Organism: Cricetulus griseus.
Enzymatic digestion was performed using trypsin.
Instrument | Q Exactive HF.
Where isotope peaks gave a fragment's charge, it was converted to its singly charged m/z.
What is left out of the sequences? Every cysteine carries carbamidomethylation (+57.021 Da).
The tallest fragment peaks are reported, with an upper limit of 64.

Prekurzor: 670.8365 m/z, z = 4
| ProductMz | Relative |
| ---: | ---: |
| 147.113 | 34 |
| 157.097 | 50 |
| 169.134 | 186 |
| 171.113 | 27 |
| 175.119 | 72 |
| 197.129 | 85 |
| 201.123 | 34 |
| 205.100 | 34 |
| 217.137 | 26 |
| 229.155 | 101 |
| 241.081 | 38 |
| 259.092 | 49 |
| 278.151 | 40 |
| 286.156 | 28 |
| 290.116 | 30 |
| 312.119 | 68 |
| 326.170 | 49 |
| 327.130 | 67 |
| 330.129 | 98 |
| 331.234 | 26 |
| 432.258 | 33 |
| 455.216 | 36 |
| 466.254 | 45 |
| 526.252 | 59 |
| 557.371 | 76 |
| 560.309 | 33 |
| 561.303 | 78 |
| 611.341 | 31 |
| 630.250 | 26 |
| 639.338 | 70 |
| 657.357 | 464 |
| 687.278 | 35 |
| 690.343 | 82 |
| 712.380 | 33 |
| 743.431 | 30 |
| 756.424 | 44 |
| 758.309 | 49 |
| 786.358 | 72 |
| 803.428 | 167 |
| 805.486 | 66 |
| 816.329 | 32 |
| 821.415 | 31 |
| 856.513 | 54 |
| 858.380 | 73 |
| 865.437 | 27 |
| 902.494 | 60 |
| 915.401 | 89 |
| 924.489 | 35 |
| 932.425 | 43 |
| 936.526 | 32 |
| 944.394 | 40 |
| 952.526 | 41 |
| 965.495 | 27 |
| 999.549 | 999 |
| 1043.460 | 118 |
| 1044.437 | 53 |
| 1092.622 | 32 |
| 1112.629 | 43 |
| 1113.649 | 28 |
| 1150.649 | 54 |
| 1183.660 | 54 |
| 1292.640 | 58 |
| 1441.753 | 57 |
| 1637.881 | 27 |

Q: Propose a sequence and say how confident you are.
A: VWAHYEEQPVEEALPVLEEKER
Match confidence: confident

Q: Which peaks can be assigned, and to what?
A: 999.549 = y8, 169.134 = internal PV-CO, 803.428 = y6, 1043.460 = b8, 330.129 = internal EEA, 915.401 = b7, 197.129 = internal PV, 690.343 = y5, 561.303 = y4, 786.358 = b6, 175.119 = y1, 639.338 = internal PVEEAL, 312.119 = internal EEA-H2O, 902.494 = y7, 526.252 = internal PVEEA, 1441.753 = y12, 1183.660 = y10, 259.092 = internal EE, 326.170 = internal PVE, 1112.629 = y9, 241.081 = internal EE-H2O, 455.216 = internal PVEE, 432.258 = y3, 712.380 = y12-H2O(2+), 286.156 = b2, 1637.881 = y14

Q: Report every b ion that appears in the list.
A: b2, b6, b7 and b8.

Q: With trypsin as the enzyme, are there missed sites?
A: No cut occurred after K20, so the count is 1.